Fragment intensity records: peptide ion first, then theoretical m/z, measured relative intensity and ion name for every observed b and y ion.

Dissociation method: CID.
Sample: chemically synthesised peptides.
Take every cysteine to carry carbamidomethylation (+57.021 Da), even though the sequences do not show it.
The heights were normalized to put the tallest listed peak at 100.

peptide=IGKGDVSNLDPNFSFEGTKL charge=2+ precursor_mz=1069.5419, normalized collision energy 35
1878.887 [2%] [b18]
1839.876 [3%] [y17]
1720.818 [5%] [b16]
1667.828 [5%] [y15]
1591.775 [3%] [b15]
1568.759 [10%] [y14]
1481.727 [4%] [y13]
1444.707 [2%] [b14]
1367.684 [5%] [y12]
1357.675 [5%] [b13]
1254.600 [16%] [y11]
1210.606 [2%] [b12]
1139.573 [100%] [y10]
1042.520 [3%] [y9]
1013.000 [11%] [y19++]
1003.995 [9%] [b19++]
999.511 [90%] [b10]
984.489 [9%] [y18++]
939.947 [3%] [b18++]
928.477 [4%] [y8]
884.484 [12%] [b9]
781.409 [8%] [y7]
771.400 [4%] [b8]
722.857 [2%] [b14++]
694.377 [4%] [y6]
657.357 [3%] [b7]
570.325 [7%] [b6]
547.309 [2%] [y5]
471.256 [4%] [b5]
418.266 [3%] [y4]

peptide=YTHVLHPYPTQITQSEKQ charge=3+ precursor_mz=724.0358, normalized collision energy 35
1450.748 [3%] [b12]
1419.711 [4%] [y12]
1337.664 [3%] [b11]
1322.659 [2%] [y11]
1209.605 [3%] [b10]
1159.595 [82%] [y10]
1062.543 [6%] [y9]
1012.515 [100%] [b17++]
1011.505 [52%] [b8]
1004.018 [14%] [y17++]
961.495 [8%] [y8]
953.495 [52%] [y16++]
948.468 [47%] [b16++]
884.965 [41%] [y15++]
883.947 [14%] [b15++]
848.441 [2%] [b7]
840.431 [23%] [b14++]
835.431 [31%] [y14++]
833.436 [25%] [y7]
778.889 [12%] [y13++]
776.401 [20%] [b13++]
751.389 [47%] [b6]
710.359 [46%] [y12++]
669.336 [27%] [b11++]
661.833 [8%] [y11++]
619.305 [10%] [y5]
614.330 [19%] [b5]
605.306 [6%] [b10++]
580.301 [100%] [y10++]
554.782 [2%] [b9++]
506.256 [65%] [b8++]
501.246 [12%] [b4]
491.246 [17%] [y4]
481.251 [18%] [y8++]
424.724 [10%] [b7++]
417.222 [2%] [y7++]
404.214 [3%] [y3]
402.177 [11%] [b3]
376.198 [5%] [b6++]
360.680 [17%] [y6++]
275.171 [7%] [y2]
265.118 [3%] [b2]
251.126 [2%] [b4++]

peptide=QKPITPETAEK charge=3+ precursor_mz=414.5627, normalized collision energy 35
674.336 [41%] [y6]
577.283 [3%] [y5]
568.345 [11%] [b5]
548.288 [2%] [b10++]
493.264 [1%] [y9++]
448.240 [7%] [y4]
397.724 [2%] [b7++]
388.195 [11%] [y7++]
347.193 [1%] [y3]
337.671 [100%] [y6++]
284.676 [15%] [b5++]
276.155 [12%] [y2]
147.113 [1%] [y1]